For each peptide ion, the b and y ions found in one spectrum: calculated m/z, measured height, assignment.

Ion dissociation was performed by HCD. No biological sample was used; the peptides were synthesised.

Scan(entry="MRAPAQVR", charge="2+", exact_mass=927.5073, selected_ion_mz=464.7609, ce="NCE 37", moz=np.array([175.119, 228.623, 264.142, 274.187, 285.672, 288.149, 321.190, 328.171, 359.186, 399.241, 402.246, 456.239, 473.283, 527.276, 570.336, 641.373, 655.334, 754.403]), rel_int=np.array([93, 6, 7, 7, 20, 38, 4, 7, 16, 13, 9, 11, 18, 40, 92, 100, 67, 11]), annotation=["y1", "b4^2", "b5^2", "y2", "y5^2", "b2", "y6^2", "b6^2", "b3", "y7^2", "y3", "b4", "y4", "b5", "y5", "y6", "b6", "b7"])

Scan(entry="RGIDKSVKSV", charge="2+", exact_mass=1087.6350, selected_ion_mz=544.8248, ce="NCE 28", moz=np.array([118.086, 205.118, 333.213, 378.722, 432.282, 442.241, 442.769, 486.285, 570.336, 647.409, 657.368, 756.436, 884.531]), rel_int=np.array([1, 8, 14, 3, 2, 12, 100, 33, 5, 6, 5, 33, 7]), annotation=["y1", "y2", "y3", "b7^2", "y4", "b4", "b8^2", "b9^2", "b5", "y6", "b6", "b7", "b8"])

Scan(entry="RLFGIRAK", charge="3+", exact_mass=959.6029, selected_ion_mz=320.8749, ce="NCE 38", moz=np.array([147.113, 218.150, 270.192, 372.237, 374.251, 417.261, 474.282, 487.335, 544.357, 587.366, 691.425]), rel_int=np.array([15, 12, 100, 10, 23, 23, 38, 10, 39, 13, 6]), annotation=["y1", "y2", "b2", "b6^2", "y3", "b3", "b4", "y4", "y5", "b5", "y6"])

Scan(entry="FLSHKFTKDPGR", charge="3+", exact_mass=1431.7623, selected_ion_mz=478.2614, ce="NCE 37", moz=np.array([165.100, 175.119, 232.140, 261.160, 329.193, 431.235, 444.220, 474.767, 543.296, 572.315, 586.812, 613.346, 643.354, 673.363, 820.431, 948.526]), rel_int=np.array([2, 13, 2, 4, 100, 1, 4, 3, 3, 3, 5, 2, 1, 6, 13, 7]), annotation=["y3^2", "y1", "y2", "b2", "y3", "b7^2", "y4", "y8^2", "y9^2", "y5", "y10^2", "b5", "y11^2", "y6", "y7", "y8"])

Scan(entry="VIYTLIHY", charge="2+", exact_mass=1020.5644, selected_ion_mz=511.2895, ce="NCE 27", moz=np.array([213.160, 319.140, 432.224, 545.308, 646.356, 809.419, 922.503]), rel_int=np.array([42, 53, 10, 7, 18, 100, 13]), annotation=["b2", "y2", "y3", "y4", "y5", "y6", "y7"])

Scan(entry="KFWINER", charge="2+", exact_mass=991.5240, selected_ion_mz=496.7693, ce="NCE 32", moz=np.array([175.119, 276.171, 304.162, 359.188, 418.204, 462.250, 531.289, 717.368, 864.436]), rel_int=np.array([20, 8, 2, 2, 11, 3, 25, 100, 80]), annotation=["y1", "b2", "y2", "y5^2", "y3", "b3", "y4", "y5", "y6"])

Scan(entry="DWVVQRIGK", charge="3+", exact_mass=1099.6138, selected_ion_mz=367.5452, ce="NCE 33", moz=np.array([147.113, 204.134, 237.163, 301.193, 302.114, 317.218, 350.727, 400.261, 473.319, 601.378, 700.446, 799.515]), rel_int=np.array([36, 11, 3, 10, 22, 5, 49, 32, 16, 100, 48, 3]), annotation=["y1", "y2", "y4^2", "y5^2", "b2", "y3", "y6^2", "y7^2", "y4", "y5", "y6", "y7"])

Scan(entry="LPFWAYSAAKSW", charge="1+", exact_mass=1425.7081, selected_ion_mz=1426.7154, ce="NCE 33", moz=np.array([205.097, 211.144, 292.129, 358.213, 420.224, 491.261, 544.292, 562.298, 615.329, 649.330, 778.392, 812.394, 865.424, 883.431, 936.461, 1007.499, 1069.510, 1135.594, 1216.579, 1222.625, 1313.631]), rel_int=np.array([5, 56, 15, 100, 41, 20, 59, 12, 83, 22, 34, 17, 24, 15, 15, 15, 5, 5, 2, 12, 5]), annotation=["y1", "b2", "y2", "b3", "y3", "y4", "b4", "y5", "b5", "y6", "b6", "y7", "b7", "y8", "b8", "b9", "y9", "b10", "y10", "b11", "y11"])

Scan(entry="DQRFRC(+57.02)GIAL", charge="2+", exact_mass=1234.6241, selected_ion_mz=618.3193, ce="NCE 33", moz=np.array([132.102, 203.139, 244.093, 352.185, 400.194, 496.777, 517.253, 552.772, 560.806, 836.445]), rel_int=np.array([4, 6, 1, 1, 1, 1, 1, 4, 100, 2]), annotation=["y1", "y2", "b2", "b5^2", "b3", "y8^2", "b8^2", "b9^2", "y9^2", "y7"])

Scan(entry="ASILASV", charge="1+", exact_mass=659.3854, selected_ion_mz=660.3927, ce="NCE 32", moz=np.array([118.086, 159.076, 205.118, 272.160, 276.155, 385.245, 389.239, 456.282, 543.314]), rel_int=np.array([2, 15, 38, 100, 10, 60, 8, 15, 4]), annotation=["y1", "b2", "y2", "b3", "y3", "b4", "y4", "b5", "b6"])

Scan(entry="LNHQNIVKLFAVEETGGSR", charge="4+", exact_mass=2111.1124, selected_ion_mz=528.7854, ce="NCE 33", moz=np.array([175.119, 228.134, 239.124, 262.151, 319.172, 365.193, 376.194, 474.275, 477.242, 493.252, 530.817, 604.351, 606.284, 607.295, 639.870, 689.404, 720.379, 735.327, 753.925, 819.447, 947.542]), rel_int=np.array([10, 3, 13, 5, 22, 8, 100, 2, 69, 11, 8, 6, 43, 28, 17, 8, 28, 22, 3, 41, 5]), annotation=["y1", "b2", "y5^2", "y2", "y3", "b3", "y4", "b8^2", "y5", "b4", "b9^2", "b10^2", "y6", "b5", "b11^2", "b12^2", "b6", "y7", "b13^2", "b7", "b8"])